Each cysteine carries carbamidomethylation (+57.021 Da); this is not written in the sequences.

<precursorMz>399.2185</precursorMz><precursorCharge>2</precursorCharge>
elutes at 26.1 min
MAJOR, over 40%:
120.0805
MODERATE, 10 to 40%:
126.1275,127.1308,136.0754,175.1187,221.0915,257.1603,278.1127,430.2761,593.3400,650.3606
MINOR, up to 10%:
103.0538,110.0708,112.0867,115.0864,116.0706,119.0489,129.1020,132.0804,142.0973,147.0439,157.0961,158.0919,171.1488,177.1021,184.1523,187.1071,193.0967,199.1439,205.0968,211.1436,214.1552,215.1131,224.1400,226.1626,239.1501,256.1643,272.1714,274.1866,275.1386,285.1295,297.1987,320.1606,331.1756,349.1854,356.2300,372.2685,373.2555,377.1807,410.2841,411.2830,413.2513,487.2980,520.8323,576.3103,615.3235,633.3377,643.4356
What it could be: {"FGYGVVR": "high"}
Calculated monoisotopic mass: 796.4232 Da
Mass error: -0.9 ppm
Share of listed intensity explained: 76%
Backbone bonds with an ion: 6 of 6
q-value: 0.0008
Protein: Methionine aminopeptidase (map, A0AA45L4I6)
Location: 194-200
Species: Actinosynnema pretiosum
Residues the ladder does not order: none
Annotated peaks:
| m/z | ion |
|---|---|
| 112.0867 | imm(R-NH3) |
| 120.0805 | imm(F) |
| 129.1020 | int. GV-CO |
| 136.0754 | imm(Y) |
| 157.0961 | int. GV |
| 158.0919 | y1-NH3 |
| 171.1488 | int. VV-CO |
| 175.1187 | y1 |
| 177.1021 | a2 |
| 193.0967 | int. GY-CO |
| 199.1439 | int. VV |
| 205.0968 | b2 |
| 221.0915 | int. GY |
| 256.1643 | int. GVV |
| 257.1603 | y2-NH3 |
| 274.1866 | y2 |
| 278.1127 | int. GYG |
| 320.1606 | int. YGV |
| 356.2300 | y3-NH3 |
| 373.2555 | y3 |
| 377.1807 | int. GYGV |
| 413.2513 | y4-NH3 |
| 430.2761 | y4 |
| 576.3103 | y5-NH3 |
| 593.3400 | y5 |
| 633.3377 | y6-NH3 |
| 650.3606 | y6 |

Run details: The origin of the sample is Actinosynnema pretiosum. Digestion of the proteins employed trypsin. Mass spectrometer: Orbitrap Fusion Lumos. Fragmentation method: HCD.